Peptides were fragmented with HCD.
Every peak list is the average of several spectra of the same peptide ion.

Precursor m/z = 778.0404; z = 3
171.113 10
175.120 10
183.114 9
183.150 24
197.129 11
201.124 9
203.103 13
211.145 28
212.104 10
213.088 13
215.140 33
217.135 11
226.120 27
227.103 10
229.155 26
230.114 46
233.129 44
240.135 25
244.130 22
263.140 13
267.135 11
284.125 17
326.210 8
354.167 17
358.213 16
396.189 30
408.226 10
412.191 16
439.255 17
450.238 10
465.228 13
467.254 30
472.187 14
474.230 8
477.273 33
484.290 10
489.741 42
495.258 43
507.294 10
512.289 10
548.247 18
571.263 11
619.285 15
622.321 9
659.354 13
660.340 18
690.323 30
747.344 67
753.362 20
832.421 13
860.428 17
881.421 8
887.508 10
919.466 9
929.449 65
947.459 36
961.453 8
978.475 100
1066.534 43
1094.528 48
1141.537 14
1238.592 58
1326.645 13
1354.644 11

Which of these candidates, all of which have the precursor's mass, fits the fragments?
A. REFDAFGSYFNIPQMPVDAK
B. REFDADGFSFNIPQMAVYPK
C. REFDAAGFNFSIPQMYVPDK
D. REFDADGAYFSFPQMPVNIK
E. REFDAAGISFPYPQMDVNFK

E. The b and y ion matches total 4 for A, 3 for B, 4 for C, 2 for D and 18 for E.

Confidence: firm, 99%
Fragment assignments: int GI 171.113, int IS-H2O 183.114, int IS 201.124, int PQ 226.120, y3 408.226, b9-H2O++ 465.228, int PQMD 472.187, b9++ 474.230, y8++ 489.741, y4 507.294, b4 548.247, int PQMDV 571.263, b5 619.285, y5 622.321, b6 690.323, b7 747.344, y6 753.362, b8 860.428, y7 881.421, a9 919.466, b9-H2O 929.449, b9 947.459, y8-NH3 961.453, y8 978.475, a10 1066.534, b10 1094.528, y9 1141.537, y10 1238.592, a12 1326.645, b12 1354.644